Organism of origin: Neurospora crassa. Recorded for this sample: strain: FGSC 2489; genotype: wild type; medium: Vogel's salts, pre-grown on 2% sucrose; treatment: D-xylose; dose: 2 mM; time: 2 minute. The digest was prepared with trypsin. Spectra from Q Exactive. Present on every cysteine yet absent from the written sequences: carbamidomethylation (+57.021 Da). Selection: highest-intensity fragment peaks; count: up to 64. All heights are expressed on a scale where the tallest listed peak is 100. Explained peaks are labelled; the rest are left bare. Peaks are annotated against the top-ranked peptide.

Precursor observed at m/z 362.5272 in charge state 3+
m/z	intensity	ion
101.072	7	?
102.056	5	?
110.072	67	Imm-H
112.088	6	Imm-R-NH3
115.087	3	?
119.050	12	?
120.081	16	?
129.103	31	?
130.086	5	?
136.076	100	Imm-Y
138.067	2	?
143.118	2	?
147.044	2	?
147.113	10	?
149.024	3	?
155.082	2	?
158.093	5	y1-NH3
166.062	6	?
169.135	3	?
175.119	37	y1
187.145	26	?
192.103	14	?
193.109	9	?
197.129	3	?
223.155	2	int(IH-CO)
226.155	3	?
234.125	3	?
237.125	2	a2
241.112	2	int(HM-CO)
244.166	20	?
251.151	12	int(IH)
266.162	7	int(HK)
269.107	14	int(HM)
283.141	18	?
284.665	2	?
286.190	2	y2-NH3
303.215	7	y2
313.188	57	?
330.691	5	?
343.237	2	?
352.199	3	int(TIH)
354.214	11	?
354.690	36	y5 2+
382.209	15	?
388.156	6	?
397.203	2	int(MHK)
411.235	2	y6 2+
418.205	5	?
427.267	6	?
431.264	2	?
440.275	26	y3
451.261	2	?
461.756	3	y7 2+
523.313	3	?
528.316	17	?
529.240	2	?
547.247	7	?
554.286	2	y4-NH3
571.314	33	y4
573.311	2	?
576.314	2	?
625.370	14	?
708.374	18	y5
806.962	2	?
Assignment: YTIHMHKR (high)
PTMs: none; Formula: C48H76N16O11S; Monoisotopic mass: 1084.5600 Da; Mass error: -0.2 ppm; Intensity explained: 51%; Backbone bonds with an ion: 7 of 7; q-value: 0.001; Protein match: 60s ribosomal protein (NCU08344, Q7RW15); Taxon: Neurospora crassa; Peptide ends: one end was not made by the enzyme